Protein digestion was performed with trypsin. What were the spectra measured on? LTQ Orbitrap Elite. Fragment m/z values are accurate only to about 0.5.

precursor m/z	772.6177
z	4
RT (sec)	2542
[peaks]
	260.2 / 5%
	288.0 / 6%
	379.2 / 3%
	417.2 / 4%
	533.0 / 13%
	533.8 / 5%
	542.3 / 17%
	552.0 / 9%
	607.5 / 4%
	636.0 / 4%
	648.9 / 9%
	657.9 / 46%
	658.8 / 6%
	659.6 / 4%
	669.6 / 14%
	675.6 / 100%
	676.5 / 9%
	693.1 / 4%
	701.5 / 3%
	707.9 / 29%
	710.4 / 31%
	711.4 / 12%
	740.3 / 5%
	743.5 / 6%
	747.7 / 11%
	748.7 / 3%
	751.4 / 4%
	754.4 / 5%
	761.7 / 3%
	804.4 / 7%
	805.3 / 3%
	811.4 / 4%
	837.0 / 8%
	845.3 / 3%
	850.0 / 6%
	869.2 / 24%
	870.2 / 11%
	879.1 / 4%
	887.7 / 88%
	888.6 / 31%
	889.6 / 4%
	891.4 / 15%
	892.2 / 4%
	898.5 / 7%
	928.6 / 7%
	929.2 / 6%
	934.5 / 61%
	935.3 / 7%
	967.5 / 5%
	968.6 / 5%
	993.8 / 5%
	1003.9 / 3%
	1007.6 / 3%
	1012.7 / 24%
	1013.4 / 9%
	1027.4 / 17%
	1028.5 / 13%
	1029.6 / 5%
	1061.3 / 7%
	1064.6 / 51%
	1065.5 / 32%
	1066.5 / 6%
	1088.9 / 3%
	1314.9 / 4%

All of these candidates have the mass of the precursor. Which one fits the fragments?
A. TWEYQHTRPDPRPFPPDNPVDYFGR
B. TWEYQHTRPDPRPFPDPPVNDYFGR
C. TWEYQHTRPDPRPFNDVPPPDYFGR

B. The number of matched b and y ions is 20 for A, 24 for B and 17 for C.

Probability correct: 99%
Marked peaks:
ion	m/z
a2	260.2
b2	288.0
y3	379.2
b3	417.2
y9(2+)	533.0
y4	542.3
b8(2+)	552.0
b10-H2O(2+)	648.9
b10(2+)	657.9
b16-H2O(3+) or b16-NH3(3+)	669.6
b16(3+)	675.6
b17(3+)	707.9
b6	845.3
y15(2+)	887.7
y22(3+)	891.4
y23(3+)	934.5
y8	967.5
b16(2+)	1012.7
y9	1064.6
y9 iso1	1065.5